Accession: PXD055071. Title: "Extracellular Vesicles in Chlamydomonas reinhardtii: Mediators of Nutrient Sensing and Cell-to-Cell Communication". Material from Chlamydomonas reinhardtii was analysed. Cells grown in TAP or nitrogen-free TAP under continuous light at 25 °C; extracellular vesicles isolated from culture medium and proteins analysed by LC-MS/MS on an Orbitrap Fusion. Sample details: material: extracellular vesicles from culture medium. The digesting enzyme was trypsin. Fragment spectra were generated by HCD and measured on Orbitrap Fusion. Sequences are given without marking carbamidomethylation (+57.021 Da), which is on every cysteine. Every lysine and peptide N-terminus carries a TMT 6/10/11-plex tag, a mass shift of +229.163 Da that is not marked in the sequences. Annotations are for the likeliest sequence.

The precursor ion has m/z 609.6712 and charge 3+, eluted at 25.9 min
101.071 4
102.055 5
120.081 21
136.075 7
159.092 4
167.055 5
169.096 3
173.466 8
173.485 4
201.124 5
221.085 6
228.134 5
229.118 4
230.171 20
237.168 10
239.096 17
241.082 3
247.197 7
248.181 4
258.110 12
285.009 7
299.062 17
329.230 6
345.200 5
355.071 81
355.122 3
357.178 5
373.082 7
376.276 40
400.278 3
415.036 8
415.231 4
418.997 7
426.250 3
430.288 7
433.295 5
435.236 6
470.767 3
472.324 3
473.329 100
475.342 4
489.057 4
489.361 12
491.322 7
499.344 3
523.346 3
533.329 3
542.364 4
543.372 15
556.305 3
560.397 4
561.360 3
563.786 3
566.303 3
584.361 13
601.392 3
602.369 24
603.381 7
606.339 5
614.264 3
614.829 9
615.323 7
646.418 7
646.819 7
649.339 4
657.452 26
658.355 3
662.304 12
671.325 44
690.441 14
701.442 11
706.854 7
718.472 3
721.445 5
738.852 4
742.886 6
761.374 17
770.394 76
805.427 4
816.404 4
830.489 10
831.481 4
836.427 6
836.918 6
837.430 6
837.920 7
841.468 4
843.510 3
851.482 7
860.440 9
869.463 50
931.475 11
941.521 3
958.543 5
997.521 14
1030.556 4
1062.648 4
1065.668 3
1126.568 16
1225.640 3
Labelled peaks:
  376.276 y1
  473.329 y2
  237.168 y2²⁺
  602.369 y3
  701.442 y4
  830.489 y5
  958.543 y6
  671.325 b3
  770.394 b4
  869.463 b5
  997.521 b6
  1126.568 b7
  1225.640 b8
  584.361 y3-H2O
  941.521 y6-NH3
  470.767 y6-H2O²⁺
  841.468 a5
  201.124 internal EV-CO
  228.134 internal VQ
  229.118 internal EV
  258.110 internal QE
  357.178 internal VQE
  101.071 immonium Q
  102.055 immonium E
  136.075 immonium Y
  230.171 tag ion
Best match: YYDVVQEVEPK
Reliability: 0.99
Modified residues: only the fixed ones | Chemical formula: C79[13C]8H133N15[15N]2O25 | Calculated monoisotopic mass: 1825.9868 Da | Explained intensity: 47% | Bonds covered: 8 of 10 | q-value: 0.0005 | Neutral mass: 1825.992 Da